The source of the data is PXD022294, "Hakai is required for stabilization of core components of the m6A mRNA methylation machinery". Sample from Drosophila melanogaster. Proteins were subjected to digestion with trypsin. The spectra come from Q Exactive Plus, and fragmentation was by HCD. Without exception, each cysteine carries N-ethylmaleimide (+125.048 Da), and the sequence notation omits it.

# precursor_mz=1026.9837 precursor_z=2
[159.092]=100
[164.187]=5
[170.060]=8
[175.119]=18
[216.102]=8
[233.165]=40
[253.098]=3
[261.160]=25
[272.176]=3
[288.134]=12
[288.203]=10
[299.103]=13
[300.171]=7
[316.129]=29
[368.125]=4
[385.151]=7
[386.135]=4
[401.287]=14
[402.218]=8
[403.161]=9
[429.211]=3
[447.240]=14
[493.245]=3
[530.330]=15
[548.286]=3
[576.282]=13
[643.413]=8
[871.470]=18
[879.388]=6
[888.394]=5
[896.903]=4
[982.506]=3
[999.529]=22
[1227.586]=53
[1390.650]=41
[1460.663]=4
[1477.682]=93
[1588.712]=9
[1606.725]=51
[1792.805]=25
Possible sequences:
  FLWESYCQCLELLR (confident)
Modifications: only the fixed ones; Monoisotopic mass: 2051.9485 Da; Cleavages seen: 12 of 13; From protein: Eukaryotic translation initiation factor 3 subunit A (eIF3a, Q9VN25); Position in protein: 156-169; Order not fixed by the main ion series: F1-L2
Identified fragments: y1 (175.119) | y2 (288.203) | y3 (401.287) | y4 (530.330) | y5 (643.413) | y6 (871.470) | y7 (999.529) | y8 (1227.586) | y9 (1390.650) | y10 (1477.682) | y11 (1606.725) | y12 (1792.805) | y12²⁺ (896.903) | b2 (261.160) | b3 (447.240) | b4 (576.282) | y7-NH3 (982.506) | y10-NH3 (1460.663) | y11-H2O (1588.712) | y12-NH3²⁺ (888.394) | a2 (233.165) | a4 (548.286) | int. LW-CO (272.176) | int. WE-CO (288.134) | int. LW (300.171) | int. WE (316.129) | int. WES-H2O (385.151) | int. WES (403.161) | int. LWE (429.211) | immonium W (159.092)